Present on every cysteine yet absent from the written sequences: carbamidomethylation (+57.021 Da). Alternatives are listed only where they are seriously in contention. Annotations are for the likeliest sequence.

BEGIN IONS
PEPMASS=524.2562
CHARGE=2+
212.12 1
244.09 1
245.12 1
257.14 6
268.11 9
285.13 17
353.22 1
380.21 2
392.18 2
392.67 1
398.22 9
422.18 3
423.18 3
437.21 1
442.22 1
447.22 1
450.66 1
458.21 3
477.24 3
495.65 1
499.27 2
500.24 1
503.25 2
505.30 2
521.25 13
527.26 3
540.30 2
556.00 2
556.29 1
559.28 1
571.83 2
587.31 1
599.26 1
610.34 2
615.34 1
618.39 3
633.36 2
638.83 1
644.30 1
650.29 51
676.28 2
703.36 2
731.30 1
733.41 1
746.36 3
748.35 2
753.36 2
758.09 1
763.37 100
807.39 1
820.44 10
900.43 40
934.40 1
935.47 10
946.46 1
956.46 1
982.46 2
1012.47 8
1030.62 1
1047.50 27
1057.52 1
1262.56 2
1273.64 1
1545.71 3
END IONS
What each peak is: y3 422.18, y4 521.25, y5 650.29, y6 763.37, y7 900.43, b2 285.13, b3 398.22, b4 527.26, y2-NH3 245.12, b3-H2O 380.21, a2 257.14, a4 499.27, precursor 1047.50
Proposed peptide: FHLEVCSR 99%
Modified residues: only the fixed ones | Elemental formula: C45H70N14O13S | Precursor error: +1.0 ppm | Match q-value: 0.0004 | Precursor neutral mass: 1046.498 Da | Peptide ends: one end was not made by the enzyme

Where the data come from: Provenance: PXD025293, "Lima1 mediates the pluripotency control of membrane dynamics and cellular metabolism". Source species: Mus musculus. Experimental condition: treatment: proximity-dependent biotinylation of Lima1 interactors; extract: anti-biotin antibody enrichment of biotinylated peptides. For digestion, trypsin was used. Tandem mass spectra were obtained on timsTOF Pro. These are deconvoluted peaks, so an ion of higher charge, the precursor included, can appear at its 1+ m/z.